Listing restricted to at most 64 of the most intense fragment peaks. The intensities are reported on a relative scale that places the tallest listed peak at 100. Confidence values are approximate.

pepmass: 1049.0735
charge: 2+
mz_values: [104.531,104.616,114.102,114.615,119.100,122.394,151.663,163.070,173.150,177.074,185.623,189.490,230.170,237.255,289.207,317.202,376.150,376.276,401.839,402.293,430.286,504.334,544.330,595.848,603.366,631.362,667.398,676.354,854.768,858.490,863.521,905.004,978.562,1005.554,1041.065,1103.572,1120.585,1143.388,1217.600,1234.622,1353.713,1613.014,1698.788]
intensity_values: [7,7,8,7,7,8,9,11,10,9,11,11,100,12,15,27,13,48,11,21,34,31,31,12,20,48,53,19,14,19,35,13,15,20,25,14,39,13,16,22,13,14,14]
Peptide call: (tmt)-SINSINFDNPVYQK(tmt) (near certain)
Modified residues: a TMT 6/10/11-plex tag on the N-terminus and a TMT 6/10/11-plex tag on K14
Elemental formula: C89[13C]8H151N21[15N]2O28
Precursor mass error: +0.8 ppm
Backbone bonds with an ion: 11 of 13
Residues whose order the peaks leave open: I5-N6, P10-V11
Peak labels:
mz,ion
230.17,intact tag
667.40,y3
376.28,y1
631.36,b4
1120.59,b8
863.52,y5
430.29,b2
504.33,y2
544.33,b3
317.20,b1
1234.62,b9
402.29,a2
603.37,a4
1005.55,b7
858.49,b6
1217.60,b9-NH3
289.21,a1

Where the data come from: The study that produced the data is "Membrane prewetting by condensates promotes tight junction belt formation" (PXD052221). Derived from Canis lupus familiaris. Conditions of this sample: strain: MDCK-II. Digestion protease: trypsin. Note that the instrument was Orbitrap Fusion Lumos.